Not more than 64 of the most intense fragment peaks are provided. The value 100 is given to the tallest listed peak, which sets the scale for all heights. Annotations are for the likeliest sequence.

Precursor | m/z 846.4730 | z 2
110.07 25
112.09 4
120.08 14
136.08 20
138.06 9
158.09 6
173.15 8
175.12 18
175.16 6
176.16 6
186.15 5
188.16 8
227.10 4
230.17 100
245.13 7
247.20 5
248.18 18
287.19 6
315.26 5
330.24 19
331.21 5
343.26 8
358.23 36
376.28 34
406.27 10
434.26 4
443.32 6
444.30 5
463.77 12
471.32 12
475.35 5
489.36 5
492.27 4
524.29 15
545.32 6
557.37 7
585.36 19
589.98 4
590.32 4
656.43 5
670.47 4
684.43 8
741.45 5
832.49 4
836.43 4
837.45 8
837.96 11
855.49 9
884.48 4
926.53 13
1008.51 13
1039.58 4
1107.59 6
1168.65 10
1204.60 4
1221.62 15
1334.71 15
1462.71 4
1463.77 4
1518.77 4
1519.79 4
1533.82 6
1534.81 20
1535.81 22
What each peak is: 230.17 -> tag ion; 358.23 -> b1; 136.08 -> Imm-Y; 330.24 -> a1; 585.36 -> b3; 175.12 -> y1; 1334.71 -> y12; 524.29 -> y4; 1221.62 -> y11; 926.53 -> b7; 1008.51 -> y9; 471.32 -> b2; 837.96 -> p-NH3++; 1168.65 -> b9; 855.49 -> b6; 837.45 -> y7; 684.43 -> b4; 245.13 -> y2-NH3; 1107.59 -> y10; 158.09 -> y1-NH3; 443.32 -> a2; 656.43 -> a4; 741.45 -> b5; 1204.60 -> y11-NH3; 112.09 -> Imm-R-NH3
Assignment: [TMT6plex]-QINVGNALEYVSR [0.99]
PTMs: a TMT 6/10/11-plex tag on the N-terminus | Elemental formula: C71[13C]4H123N20[15N]O23 | Calculated mass: 1690.9205 Da | Mass error: +6.5 ppm | Intensity explained: 55% | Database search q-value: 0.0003 | Organism: Homo sapiens | Neutral mass: 1690.931 Da | Residues whose order the peaks leave open: L8-E9, Y10-S12

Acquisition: Derived from Homo sapiens. Recorded for this sample: run type: fraction series; material: synovial tissue; mixed groups: rheumatoid arthritis pools and osteoarthritis pools; extract: high pH reversed-phase peptide fraction. The protease here was trypsin. Tandem mass spectra were obtained on Q Exactive by means of HCD fragmentation.